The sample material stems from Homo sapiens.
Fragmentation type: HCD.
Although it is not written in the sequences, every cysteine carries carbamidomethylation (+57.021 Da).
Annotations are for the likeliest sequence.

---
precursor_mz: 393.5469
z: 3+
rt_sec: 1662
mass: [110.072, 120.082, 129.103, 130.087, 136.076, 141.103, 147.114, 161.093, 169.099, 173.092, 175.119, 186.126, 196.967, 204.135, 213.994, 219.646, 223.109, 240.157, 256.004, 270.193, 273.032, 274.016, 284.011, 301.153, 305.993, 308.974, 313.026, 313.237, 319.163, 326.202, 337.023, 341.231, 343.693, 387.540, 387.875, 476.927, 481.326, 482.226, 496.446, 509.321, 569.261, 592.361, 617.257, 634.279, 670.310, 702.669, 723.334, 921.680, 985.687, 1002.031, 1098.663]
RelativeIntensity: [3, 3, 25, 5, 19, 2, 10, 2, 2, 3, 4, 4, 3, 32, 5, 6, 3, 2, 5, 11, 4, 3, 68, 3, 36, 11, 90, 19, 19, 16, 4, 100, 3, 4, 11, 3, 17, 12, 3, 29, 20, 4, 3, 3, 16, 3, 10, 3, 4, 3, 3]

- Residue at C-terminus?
  K, that is, lysine.

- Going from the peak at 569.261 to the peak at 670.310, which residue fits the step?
  Observed 101.049, residue mass 101.048, matched to threonine (T).

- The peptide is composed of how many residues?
  A total of 11 residues.

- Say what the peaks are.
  [(129.103, "y1-H2O"), (130.087, "y1-NH3"), (136.076, "Imm-Y"), (141.103, "internal-AP-CO"), (147.114, "y1"), (169.099, "internal-AP"), (173.092, "internal-AT"), (186.126, "y2-H2O"), (204.135, "y2"), (219.646, "b4 2+"), (270.193, "b2"), (301.153, "y3-H2O"), (313.237, "a3"), (319.163, "y3"), (341.231, "b3"), (387.540, "p-H2O 3+"), (481.326, "a5"), (482.226, "y4"), (509.321, "b5"), (569.261, "y5"), (592.361, "b6-H2O"), (670.310, "y6"), (723.334, "y7-H2O")]

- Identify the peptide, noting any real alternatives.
  RLAPATSYDGK
Reliability: 99%